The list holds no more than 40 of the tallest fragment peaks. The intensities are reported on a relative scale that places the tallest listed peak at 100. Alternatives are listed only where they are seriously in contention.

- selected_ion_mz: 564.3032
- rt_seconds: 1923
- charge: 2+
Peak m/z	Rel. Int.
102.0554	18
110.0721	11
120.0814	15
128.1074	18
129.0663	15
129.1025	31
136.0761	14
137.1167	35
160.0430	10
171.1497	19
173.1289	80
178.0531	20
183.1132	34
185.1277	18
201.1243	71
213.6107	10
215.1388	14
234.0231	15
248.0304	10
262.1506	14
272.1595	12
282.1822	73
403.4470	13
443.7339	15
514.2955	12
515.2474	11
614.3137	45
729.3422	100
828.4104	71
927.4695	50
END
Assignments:
m/z 102.0554: imm. E
m/z 173.1289: a2
m/z 183.1132: b2-H2O
m/z 185.1277: y1
m/z 201.1243: b2
m/z 272.1595: y2
m/z 282.1822: b3-H2O
m/z 515.2474: y4
m/z 614.3137: y5
m/z 729.3422: y6
m/z 828.4104: y7
m/z 927.4695: y8
Best candidate: VTVVDVNESR(+10) [high, 99%]
Modifications: a heavy SILAC label on R10; Mass error: +5.4 ppm; Backbone bonds with an ion: 7 of 9; Protein: UDP-glucose 6-dehydrogenase (UGDH, O60701); Location: 32-41; Stretches of unproven order: V1-T2, N7-E8

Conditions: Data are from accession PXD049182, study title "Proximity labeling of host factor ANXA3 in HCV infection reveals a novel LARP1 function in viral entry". The sample: organism: Homo sapiens; hepatitis C virus; strain: Huh7.5; material: cell lysate streptavidin pull-down; extract: biotinylated proteins, streptavidin enrichment, in-gel trypsin digest. Digestion of the proteins employed trypsin. Instrument: Q Exactive, HCD.